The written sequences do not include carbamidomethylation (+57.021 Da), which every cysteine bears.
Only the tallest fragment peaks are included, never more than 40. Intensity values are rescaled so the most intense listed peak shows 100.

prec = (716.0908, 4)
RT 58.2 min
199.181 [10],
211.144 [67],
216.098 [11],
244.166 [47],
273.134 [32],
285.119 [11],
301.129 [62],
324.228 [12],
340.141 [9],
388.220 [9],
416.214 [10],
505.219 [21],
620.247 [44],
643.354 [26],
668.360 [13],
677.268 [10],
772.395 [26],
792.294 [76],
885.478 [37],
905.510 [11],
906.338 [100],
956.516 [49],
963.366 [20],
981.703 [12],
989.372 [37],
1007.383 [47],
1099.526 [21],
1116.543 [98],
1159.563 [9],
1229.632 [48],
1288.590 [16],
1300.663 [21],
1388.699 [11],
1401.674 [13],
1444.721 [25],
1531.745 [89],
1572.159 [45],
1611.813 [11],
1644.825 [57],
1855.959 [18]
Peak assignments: 244.166 is y2 +PK; 643.354 is y5 +NRE; 772.395 is y6 +E; 885.478 is y7 +L; 956.516 is y8 +A; 1116.543 is y9 +C; 1229.632 is y10 +L; 1300.663 is y11 +A; 1444.721 is y13 +GS; 1531.745 is y14 +S; 1644.825 is y15 +I; 301.129 is b2 +HY; 505.219 is b4 +GF; 620.247 is b5 +D; 677.268 is b6 +G; 792.294 is b7 +D; 906.338 is b8 +N; 1007.383 is b9 +T; 1099.526 is y9-17; 340.141 is b3-18; 989.372 is b9-18; 273.134 is a2; 211.144 is internal PI; 216.098 is internal NT; 324.228 is internal PII
What it could be: {"HYGFDGDNTPIISGSALCALENREPK": "99%"}
Mods: only the fixed ones
Theoretical neutral mass: 2860.3450 Da
Explained intensity: 83%
Cleavages seen: 18 of 25
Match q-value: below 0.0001
Species: Schistosoma mansoni

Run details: The material is from Schistosoma mansoni. Sample details: material: esophageal fragment; time: adult, 45 days after mouse infection. The sample was digested using trypsin.